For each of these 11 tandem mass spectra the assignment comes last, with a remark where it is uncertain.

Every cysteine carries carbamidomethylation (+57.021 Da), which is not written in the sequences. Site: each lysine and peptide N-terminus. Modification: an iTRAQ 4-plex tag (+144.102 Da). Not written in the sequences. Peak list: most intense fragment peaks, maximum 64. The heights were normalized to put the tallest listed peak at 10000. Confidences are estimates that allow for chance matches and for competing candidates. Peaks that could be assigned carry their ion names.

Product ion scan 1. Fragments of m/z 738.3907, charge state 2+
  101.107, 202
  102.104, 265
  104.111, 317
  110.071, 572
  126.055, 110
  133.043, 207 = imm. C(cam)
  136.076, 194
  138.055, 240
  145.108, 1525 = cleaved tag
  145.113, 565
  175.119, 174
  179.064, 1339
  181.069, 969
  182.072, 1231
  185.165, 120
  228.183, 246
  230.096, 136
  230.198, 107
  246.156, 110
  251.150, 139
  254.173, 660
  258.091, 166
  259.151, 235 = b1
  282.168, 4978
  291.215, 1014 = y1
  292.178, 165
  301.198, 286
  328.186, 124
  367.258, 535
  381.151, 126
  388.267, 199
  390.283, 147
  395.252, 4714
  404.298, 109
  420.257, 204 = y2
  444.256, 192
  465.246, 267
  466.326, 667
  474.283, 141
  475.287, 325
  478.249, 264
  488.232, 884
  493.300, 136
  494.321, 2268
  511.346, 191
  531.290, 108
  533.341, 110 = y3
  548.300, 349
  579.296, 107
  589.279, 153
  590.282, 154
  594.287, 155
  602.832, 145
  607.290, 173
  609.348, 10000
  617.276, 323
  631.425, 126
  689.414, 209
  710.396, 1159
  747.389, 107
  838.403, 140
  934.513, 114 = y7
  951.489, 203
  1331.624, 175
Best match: NPADGACLLEK (45%)
Neutral mass: 1474.767 Da

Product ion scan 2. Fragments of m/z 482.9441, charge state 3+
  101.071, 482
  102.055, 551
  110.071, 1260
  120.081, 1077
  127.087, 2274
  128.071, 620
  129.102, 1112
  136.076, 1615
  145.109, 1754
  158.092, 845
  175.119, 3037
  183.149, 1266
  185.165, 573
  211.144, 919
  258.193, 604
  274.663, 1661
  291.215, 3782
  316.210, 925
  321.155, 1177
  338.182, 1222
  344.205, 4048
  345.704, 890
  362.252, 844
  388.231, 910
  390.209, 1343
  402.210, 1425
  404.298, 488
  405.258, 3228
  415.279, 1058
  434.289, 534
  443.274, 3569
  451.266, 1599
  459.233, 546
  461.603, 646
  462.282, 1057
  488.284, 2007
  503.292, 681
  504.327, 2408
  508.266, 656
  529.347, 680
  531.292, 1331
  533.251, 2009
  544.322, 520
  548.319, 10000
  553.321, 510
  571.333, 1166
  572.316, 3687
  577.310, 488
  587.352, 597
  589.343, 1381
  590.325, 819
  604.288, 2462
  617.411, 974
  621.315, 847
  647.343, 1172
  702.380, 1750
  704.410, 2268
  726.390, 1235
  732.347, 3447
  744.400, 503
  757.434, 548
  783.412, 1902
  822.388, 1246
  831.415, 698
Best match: no peptide assigned
Neutral mass: 1445.810 Da

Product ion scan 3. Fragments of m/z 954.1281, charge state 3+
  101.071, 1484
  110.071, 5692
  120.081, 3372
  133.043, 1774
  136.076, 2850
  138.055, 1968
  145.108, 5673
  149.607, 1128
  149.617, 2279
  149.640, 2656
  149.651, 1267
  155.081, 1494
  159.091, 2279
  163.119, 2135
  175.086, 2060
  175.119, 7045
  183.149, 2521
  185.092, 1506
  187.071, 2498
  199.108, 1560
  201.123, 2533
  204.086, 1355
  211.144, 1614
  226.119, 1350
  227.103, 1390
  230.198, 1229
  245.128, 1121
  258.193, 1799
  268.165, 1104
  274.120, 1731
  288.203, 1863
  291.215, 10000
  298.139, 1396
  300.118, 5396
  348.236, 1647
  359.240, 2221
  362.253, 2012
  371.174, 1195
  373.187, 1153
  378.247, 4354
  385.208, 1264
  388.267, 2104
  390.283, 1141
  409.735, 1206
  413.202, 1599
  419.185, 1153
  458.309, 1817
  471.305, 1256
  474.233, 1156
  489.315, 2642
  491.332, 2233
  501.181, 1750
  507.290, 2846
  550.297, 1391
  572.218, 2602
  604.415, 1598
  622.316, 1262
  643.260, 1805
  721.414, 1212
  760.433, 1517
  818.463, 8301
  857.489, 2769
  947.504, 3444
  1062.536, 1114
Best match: unidentified
Neutral mass: 2859.362 Da

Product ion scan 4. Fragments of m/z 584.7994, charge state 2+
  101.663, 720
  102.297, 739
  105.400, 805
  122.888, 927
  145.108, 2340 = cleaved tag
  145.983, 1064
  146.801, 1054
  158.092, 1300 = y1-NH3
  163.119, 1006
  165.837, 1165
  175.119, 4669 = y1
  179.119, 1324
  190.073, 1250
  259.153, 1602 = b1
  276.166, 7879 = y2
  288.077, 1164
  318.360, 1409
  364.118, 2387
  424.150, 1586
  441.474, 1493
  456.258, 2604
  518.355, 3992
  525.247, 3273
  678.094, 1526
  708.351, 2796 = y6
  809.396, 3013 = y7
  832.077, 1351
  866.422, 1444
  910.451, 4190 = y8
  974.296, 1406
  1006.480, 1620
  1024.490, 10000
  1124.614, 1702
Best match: NTTTTTETR (85%)
Molecular formula: C43[13C]3H81N14[15N]O20; Calculated monoisotopic mass: 1167.5853 Da; Bond coverage: 5 of 8; Protein's organism: Mus musculus; Neutral mass: 1167.584 Da

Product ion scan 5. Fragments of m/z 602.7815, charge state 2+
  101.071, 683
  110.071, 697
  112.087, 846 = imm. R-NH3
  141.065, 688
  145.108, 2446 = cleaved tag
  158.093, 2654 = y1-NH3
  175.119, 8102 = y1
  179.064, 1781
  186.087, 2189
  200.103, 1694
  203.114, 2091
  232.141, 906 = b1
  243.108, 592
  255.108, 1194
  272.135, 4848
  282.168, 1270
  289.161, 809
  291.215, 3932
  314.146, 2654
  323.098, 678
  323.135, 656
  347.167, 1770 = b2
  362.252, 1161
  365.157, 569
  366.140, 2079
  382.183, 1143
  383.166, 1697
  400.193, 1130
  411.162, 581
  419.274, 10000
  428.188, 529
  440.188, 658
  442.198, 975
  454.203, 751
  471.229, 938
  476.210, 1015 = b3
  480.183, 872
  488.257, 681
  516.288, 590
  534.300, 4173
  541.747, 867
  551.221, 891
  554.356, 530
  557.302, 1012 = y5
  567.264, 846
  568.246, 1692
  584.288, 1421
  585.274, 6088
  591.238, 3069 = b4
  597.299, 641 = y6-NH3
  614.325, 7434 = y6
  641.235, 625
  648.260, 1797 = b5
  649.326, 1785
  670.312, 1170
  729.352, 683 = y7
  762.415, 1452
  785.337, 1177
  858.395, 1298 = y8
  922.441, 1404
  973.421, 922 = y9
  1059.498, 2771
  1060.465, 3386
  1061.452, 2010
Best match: SDEDGPPSTR (90%)
Molecular formula: C45[13C]3H77N14[15N]O21; Calculated monoisotopic mass: 1203.5489 Da; Bond coverage: 6 of 9; Protein's organism: Mus musculus; Neutral mass: 1203.548 Da

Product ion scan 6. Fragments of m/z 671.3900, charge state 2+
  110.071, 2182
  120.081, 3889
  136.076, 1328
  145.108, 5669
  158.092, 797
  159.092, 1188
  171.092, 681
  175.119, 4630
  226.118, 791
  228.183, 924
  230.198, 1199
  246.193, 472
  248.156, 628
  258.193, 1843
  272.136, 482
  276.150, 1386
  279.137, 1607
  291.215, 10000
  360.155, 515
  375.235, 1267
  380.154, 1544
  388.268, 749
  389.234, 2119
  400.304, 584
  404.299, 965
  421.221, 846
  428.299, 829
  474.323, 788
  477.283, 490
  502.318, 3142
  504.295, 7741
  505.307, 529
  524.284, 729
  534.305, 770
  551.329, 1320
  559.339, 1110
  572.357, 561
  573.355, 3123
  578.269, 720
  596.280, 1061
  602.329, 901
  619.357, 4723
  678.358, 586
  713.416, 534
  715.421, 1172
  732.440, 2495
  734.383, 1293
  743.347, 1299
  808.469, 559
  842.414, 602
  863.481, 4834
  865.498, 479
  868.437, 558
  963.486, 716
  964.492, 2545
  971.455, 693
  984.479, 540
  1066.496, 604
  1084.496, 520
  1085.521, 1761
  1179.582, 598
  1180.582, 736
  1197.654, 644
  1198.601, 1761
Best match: not identified
Neutral mass: 1340.765 Da

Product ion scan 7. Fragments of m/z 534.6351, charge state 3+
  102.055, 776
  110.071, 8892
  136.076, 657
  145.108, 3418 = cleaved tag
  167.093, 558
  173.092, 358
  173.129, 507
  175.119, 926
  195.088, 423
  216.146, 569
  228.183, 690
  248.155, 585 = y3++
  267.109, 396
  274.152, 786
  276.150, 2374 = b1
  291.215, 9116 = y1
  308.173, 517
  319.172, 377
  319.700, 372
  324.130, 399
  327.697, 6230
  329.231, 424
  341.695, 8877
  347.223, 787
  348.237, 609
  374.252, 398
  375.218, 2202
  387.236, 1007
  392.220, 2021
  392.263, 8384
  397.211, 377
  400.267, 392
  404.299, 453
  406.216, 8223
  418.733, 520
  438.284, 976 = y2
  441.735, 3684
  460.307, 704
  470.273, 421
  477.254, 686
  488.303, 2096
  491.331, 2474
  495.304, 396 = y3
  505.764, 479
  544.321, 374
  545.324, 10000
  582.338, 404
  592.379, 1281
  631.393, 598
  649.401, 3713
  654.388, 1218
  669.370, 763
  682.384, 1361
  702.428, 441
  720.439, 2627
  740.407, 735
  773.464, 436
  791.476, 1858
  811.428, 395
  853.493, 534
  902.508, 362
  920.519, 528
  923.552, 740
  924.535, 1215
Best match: MPKFSMPGFK (30%)
Neutral mass: 1600.883 Da

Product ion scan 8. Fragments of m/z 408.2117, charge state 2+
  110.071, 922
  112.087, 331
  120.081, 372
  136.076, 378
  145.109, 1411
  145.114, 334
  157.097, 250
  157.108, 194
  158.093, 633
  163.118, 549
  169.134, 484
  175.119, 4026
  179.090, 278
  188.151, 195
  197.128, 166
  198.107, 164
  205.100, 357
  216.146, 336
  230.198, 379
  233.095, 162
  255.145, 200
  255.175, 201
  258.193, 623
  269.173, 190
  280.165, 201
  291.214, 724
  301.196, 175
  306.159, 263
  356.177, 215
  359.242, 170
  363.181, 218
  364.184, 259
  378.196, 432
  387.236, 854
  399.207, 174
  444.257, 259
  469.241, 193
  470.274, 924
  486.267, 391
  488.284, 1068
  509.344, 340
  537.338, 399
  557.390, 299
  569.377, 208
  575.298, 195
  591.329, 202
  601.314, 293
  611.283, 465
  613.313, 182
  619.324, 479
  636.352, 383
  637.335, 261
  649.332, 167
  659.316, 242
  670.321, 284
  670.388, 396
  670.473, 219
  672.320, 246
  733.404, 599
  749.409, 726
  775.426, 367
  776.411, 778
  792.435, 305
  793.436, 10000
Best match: unknown
Neutral mass: 814.409 Da

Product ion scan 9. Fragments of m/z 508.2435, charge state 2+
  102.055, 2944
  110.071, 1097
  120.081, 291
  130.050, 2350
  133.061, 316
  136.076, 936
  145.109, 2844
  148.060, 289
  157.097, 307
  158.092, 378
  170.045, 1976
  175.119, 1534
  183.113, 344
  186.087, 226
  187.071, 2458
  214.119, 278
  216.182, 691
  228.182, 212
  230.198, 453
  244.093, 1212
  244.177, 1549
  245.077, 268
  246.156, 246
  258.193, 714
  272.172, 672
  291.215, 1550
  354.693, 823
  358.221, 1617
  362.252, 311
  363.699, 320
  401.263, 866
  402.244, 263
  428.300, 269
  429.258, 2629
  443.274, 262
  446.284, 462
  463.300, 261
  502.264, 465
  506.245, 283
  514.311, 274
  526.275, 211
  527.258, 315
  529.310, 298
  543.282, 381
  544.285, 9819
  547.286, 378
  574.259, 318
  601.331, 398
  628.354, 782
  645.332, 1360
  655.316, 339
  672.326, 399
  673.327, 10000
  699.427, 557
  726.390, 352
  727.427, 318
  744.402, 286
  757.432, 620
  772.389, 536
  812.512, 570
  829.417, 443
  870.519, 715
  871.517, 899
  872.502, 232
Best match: unknown
Neutral mass: 1014.472 Da

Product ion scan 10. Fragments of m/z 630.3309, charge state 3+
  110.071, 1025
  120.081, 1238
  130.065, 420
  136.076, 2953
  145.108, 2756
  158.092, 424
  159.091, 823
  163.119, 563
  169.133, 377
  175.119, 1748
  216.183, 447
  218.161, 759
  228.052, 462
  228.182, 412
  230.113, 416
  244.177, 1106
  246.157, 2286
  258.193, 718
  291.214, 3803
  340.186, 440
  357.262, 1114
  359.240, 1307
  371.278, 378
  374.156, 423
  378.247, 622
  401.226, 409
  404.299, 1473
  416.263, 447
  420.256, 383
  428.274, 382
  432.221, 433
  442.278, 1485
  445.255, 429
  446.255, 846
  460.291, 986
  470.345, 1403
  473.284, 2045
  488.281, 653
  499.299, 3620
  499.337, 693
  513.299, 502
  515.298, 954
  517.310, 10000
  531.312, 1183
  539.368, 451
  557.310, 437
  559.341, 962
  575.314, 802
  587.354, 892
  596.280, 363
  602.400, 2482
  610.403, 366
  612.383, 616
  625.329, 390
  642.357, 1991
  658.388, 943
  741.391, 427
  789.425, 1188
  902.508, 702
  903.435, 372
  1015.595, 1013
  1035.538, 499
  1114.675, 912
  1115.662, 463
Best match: none found
Neutral mass: 1887.971 Da

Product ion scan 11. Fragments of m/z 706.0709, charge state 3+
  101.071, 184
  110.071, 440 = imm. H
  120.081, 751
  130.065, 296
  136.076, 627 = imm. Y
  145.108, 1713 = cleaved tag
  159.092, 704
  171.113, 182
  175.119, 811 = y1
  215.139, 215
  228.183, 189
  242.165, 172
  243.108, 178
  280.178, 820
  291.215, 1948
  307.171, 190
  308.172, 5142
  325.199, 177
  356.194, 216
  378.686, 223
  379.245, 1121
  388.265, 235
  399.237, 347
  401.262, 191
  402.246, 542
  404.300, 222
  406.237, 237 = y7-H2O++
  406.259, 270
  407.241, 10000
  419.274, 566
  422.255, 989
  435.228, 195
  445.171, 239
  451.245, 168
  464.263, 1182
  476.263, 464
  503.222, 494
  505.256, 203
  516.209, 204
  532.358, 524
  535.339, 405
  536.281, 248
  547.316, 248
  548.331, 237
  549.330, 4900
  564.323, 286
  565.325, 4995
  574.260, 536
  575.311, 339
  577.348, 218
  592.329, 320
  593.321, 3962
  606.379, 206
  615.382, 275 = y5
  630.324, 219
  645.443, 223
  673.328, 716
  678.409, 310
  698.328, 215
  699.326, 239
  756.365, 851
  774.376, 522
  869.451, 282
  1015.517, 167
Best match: GHYTIGKEIVDLVLDR (40%)
Neutral mass: 2115.191 Da

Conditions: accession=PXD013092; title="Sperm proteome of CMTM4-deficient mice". Organism(s): Mus musculus. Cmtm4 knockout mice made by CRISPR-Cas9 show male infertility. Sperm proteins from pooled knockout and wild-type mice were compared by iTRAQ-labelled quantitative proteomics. The sample: material: sperm; itraq mix: Cmtm4 knockout and wild type. enzyme=trypsin. Spectra were acquired on Q Exactive.